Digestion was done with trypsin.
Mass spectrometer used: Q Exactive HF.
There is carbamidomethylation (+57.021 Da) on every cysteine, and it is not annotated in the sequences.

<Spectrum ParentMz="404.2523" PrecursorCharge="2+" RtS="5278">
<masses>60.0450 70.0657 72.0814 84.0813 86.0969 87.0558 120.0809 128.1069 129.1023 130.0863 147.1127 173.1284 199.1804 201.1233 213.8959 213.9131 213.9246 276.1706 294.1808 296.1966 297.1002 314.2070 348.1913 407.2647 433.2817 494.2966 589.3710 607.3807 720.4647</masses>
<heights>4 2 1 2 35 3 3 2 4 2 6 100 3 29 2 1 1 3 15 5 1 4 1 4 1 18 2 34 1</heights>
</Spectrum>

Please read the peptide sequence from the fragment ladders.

The precursor's neutral mass is 806.490 Da, given m/z 404.2523 and charge 2+.

The y series is read from the C-terminus and starts from water plus a proton (19.018):
y1 147.1127: +128.0949 = K
y2 294.1808: +147.0681 = F
y3 407.2647: +113.0839 = L/I
y4 494.2966: +87.0319 = S
y5 607.3807: +113.0841 = L/I
y6 720.4647: +113.0840 = L/I
Delta (MH+ - last y): 87.03 = S

b fragments, read from the N-terminus, starting with one proton (1.007):
b2 201.1233: +200.1160 = a gap that fits L/I + S, or T + V (order open)
b3 314.2070: +113.0837 = L/I

The assignment is SLISIFK, and calculation gives its mass as 806.490 Da. These steps cannot tell L from I.

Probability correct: 99%
Labelled peaks:
a(1) 60.0450
Imm-K-NH3 84.0813
Imm-L/I 86.0969
Imm-F 120.0809
y(1)-H2O 129.1023
y(1)-NH3 130.0863
y(1) 147.1127
a(2) 173.1284
b(2) 201.1233
y(2)-H2O 276.1706
y(2) 294.1808
b(3)-H2O 296.1966
b(3) 314.2070
internal-SIF 348.1913
y(3) 407.2647
y(4) 494.2966
y(5)-H2O 589.3710
y(5) 607.3807
y(6) 720.4647